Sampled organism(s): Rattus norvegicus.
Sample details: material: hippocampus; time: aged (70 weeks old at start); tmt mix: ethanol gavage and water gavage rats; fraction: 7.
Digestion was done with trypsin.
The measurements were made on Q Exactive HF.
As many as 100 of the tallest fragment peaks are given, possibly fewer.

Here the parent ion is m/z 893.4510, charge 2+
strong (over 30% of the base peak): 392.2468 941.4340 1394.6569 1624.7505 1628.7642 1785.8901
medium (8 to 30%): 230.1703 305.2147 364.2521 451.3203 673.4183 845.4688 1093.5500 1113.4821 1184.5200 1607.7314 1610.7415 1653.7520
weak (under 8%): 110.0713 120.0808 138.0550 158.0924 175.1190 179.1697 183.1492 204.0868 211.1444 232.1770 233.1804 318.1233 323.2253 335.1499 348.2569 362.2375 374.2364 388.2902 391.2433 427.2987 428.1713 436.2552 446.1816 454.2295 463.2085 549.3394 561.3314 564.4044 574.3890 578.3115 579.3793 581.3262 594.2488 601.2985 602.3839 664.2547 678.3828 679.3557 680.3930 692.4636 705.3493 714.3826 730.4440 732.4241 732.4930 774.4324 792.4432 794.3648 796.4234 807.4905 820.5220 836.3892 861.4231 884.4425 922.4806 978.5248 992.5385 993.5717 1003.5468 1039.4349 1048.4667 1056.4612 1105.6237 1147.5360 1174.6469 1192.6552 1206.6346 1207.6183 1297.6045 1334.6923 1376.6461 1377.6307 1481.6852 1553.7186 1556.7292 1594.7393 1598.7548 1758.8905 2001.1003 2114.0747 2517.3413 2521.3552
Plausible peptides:
- (tmtpro)-SPLAGDFISMQC(cam)R, probability 99%
Mods: a TMTpro tag on the N-terminus and carbamidomethylation on C12; Theoretical neutral mass: 1784.8874 Da; Error: +0.0 ppm; Matched intensity: 51%; Backbone bonds with an ion: 12 of 12
Assigned peaks:
ion	m/z
y1	175.1190
y2	335.1499
y3	463.2085
y4	594.2488
y6	794.3648
y7	941.4340
y8	1056.4612
y9	1113.4821
y10	1184.5200
y11	1297.6045
y12	1394.6569
b1	392.2468
b3	602.3839
b4	673.4183
b5	730.4440
b6	845.4688
b7	992.5385
b8	1105.6237
b9	1192.6552
y1-NH3	158.0924
y2-NH3	318.1233
y3-NH3	446.1816
y5-NH3	664.2547
y8-NH3	1039.4349
y12-H2O	1376.6461
y12-NH3	1377.6307
b9-H2O	1174.6469
a1	364.2521
a3	574.3890
precursor-H2O++	884.4425
precursor	1785.8901
internal PLAGD	454.2295
internal PLAGDF	601.2985
immonium F	120.0808
whole tag	305.2147